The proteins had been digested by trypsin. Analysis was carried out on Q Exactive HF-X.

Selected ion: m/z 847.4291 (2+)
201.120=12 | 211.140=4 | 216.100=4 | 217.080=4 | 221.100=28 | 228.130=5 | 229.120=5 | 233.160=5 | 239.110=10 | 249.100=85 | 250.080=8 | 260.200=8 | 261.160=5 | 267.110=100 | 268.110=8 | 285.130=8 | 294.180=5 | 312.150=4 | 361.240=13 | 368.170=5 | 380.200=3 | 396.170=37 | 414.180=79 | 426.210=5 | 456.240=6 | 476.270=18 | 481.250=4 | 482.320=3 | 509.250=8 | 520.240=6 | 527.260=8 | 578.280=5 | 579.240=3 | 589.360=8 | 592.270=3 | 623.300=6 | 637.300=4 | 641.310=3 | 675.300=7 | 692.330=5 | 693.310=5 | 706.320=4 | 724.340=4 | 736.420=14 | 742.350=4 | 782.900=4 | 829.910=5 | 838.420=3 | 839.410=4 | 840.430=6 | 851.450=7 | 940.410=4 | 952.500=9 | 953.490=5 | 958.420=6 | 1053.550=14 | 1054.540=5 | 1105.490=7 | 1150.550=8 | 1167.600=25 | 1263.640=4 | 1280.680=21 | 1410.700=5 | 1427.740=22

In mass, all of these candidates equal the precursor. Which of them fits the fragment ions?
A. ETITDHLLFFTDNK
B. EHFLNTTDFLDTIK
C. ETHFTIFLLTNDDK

B; EHFLNTTDFLDTIK. Match counts for b and y ions: 2 for A, 19 for B and 1 for C.

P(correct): 99%
Assignments: {"int. TD": 217.080, "int. LD": 229.120, "a2": 239.110, "b2-H2O": 249.100, "y2": 260.200, "int. FL": 261.160, "b2": 267.110, "y3": 361.240, "b3-H2O": 396.170, "b3": 414.180, "y4": 476.270, "b4-H2O": 509.250, "b4": 527.260, "y5": 589.360, "b5-H2O": 623.300, "b5": 641.310, "b6-H2O": 724.340, "y6": 736.420, "b6": 742.350, "y13(2+)": 782.900, "parent-H2O(2+)": 838.420, "y7": 851.450, "b8-H2O": 940.410, "y8": 952.500, "b8": 958.420, "y9": 1053.550, "b9": 1105.490, "y10-NH3": 1150.550, "y10": 1167.600, "y11-NH3": 1263.640, "y11": 1280.680, "y12-NH3": 1410.700, "y12": 1427.740}